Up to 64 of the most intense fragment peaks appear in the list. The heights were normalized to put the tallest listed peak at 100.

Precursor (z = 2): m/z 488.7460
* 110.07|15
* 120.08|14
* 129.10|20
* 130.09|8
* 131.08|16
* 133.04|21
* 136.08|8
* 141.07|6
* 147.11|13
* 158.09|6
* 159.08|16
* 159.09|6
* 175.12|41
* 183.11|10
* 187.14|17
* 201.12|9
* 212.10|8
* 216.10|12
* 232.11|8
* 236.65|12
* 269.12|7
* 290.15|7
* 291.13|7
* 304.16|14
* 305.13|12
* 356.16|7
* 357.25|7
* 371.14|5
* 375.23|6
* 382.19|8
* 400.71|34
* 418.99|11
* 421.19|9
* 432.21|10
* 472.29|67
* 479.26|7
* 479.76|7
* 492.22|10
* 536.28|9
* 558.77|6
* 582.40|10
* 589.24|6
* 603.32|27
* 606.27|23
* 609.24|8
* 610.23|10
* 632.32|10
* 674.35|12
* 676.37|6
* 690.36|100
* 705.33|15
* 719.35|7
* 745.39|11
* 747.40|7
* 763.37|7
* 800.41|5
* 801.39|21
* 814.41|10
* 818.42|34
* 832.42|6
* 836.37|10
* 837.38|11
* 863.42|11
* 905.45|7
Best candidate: ASQSIWER - 0.99
Modifications: none
Formula: C42H65N13O14
Theoretical neutral mass: 975.4774 Da
Error: +0.1 ppm
Explained intensity: 39%
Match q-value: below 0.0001
Protein match: Protein ELFN1 (ELFN1, P0C7U0)
Location: 772-779
Taxon: Homo sapiens
Residues whose order the peaks leave open: I5-W6
Peaks accounted for:
a2	131.08
b2-H2O	141.07
y1-NH3	158.09
b2	159.08
W immonium	159.09
y1	175.12
b3-H2O	269.12
y2	304.16
b4-H2O	356.16
y6-H2O²⁺	400.71
y4	603.32
y5	690.36
y6-H2O	800.41
y6-NH3	801.39
y6	818.42
y7	905.45

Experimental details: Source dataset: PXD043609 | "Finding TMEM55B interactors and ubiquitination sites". Sample: Homo sapiens. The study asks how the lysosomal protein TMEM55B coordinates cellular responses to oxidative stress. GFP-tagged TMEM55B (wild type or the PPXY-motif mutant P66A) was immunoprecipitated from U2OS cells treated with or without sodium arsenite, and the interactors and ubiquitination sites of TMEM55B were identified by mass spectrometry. Sample details: strain: U2OS; material: cells; genotype: overexpression of TMEM55B-GFP; extract: GFP immunoprecipitation, gel bands. Digestion enzyme: trypsin. Fragmentation by HCD; spectra measured on Orbitrap Fusion Lumos.